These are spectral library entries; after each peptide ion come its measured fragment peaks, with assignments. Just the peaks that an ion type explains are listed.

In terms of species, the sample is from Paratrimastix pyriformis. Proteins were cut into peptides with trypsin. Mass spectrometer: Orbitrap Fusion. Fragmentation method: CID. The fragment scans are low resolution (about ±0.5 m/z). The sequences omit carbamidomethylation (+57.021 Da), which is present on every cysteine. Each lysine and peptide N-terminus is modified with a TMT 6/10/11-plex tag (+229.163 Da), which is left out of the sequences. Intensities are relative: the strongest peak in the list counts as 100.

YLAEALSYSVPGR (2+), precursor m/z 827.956
312.19 24 y3-NH3
329.23 55 y3
365.20 34 a1
393.25 100 b1
394.33 21 b1+i
478.26 17 a2
506.36 87 b2
507.32 36 b2+i
515.38 34 y5
577.27 59 b3
678.34 25 y6
706.39 100 b4
765.34 60 y7
777.30 66 b5
878.41 45 y8
890.44 59 b6
949.50 76 y9
959.62 15 b7-H2O
977.40 25 b7
1078.61 40 y10
1149.62 67 y11
1209.72 18 b9-H2O
1227.69 20 b9
1262.78 46 y12
Conf.: almost certain

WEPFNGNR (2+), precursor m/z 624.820
272.21 2 y2-NH3
346.17 3 y3
388.28 6 a1
416.29 23 b1
443.19 6 y4-NH3
460.31 3 y4
517.28 9 a2
545.28 89 b2
546.34 5 b2+i
607.52 14 y5
616.09 100 p-H2O^2
642.20 3 b3
704.31 88 y6
789.37 18 b4
815.44 6 y7-H2O
833.49 26 y7
903.48 16 b5
960.50 6 b6
1074.62 15 b7
1075.69 3 b7+i
Conf.: almost certain